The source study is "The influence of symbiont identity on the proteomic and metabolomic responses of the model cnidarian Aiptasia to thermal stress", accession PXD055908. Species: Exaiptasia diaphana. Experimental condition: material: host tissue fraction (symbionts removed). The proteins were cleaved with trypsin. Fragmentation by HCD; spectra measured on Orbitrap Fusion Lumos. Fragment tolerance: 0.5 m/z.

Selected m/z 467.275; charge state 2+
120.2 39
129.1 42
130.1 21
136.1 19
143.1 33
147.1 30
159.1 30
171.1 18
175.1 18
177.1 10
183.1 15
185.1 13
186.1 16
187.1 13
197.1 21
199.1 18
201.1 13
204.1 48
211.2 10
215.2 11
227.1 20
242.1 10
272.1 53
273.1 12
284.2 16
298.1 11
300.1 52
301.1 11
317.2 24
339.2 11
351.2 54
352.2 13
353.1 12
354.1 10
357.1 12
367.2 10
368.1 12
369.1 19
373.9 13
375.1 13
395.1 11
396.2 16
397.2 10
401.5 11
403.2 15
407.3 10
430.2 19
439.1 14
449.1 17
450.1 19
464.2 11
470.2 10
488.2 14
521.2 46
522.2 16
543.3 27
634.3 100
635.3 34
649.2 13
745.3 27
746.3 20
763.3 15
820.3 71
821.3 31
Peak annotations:
147.1 y1 +K
204.1 y2 +G
351.2 y3 +F
464.2 y4 +L
521.2 y5 +G
634.3 y6 +I
763.3 y7 +E
171.1 b1 +[+57.0215]-I
300.1 b2 +E
470.2 b4 +IG
129.1 y1-H2O
186.1 y2-H2O
395.1 b3-H2O
143.1 a1
272.1 a2
120.2 imm F
352.2 y3 isotope
522.2 y5 isotope
635.3 y6 isotope
Leading candidate: [+57.0215]-IEIGLFGK (prob. 70%)